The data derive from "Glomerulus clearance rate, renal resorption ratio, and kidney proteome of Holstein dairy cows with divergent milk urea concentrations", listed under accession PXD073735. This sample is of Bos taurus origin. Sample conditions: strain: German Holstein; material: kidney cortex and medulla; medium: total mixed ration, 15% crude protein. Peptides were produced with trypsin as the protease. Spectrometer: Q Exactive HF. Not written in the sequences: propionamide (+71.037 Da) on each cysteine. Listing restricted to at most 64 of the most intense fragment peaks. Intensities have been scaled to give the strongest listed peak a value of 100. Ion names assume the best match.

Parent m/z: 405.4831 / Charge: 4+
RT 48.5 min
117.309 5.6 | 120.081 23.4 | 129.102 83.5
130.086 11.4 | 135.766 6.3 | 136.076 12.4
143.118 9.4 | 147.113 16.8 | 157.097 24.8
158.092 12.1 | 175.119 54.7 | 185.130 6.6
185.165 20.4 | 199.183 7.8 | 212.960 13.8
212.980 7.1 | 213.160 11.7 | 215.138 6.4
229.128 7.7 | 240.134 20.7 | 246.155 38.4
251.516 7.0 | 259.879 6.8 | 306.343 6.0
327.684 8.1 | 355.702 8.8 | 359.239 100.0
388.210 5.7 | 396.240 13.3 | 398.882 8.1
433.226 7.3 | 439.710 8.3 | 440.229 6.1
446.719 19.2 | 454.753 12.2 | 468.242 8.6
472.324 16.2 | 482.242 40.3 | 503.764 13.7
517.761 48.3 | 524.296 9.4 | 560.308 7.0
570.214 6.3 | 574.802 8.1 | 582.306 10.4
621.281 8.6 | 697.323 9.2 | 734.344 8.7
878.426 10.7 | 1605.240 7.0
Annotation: 175.119 -> y1 +R, 246.155 -> y2 +A, 359.239 -> y3 +L, 472.324 -> y4 +I, 157.097 -> b2 +GV, 446.719 -> b8(2+), 482.242 -> b9(2+) +A, 517.761 -> b10(2+) +A, 158.092 -> y1-17, 229.128 -> y2-17, 129.102 -> a2, 185.130 -> internal AL, 621.281 -> internal PPHM[+15.9949]AA
Assignment: GVEKPPHM[+15.9949]AALILAR 99%
Mods: oxidation on M8
Calculated mass: 1617.9025 Da
Error: +0.5 ppm
Intensity explained: 55%
Backbone bonds with an ion: 8 of 14
Taxon: Bos taurus
Neutral mass: 1617.903 Da
Order taken from the database: G1-V2, E3-M8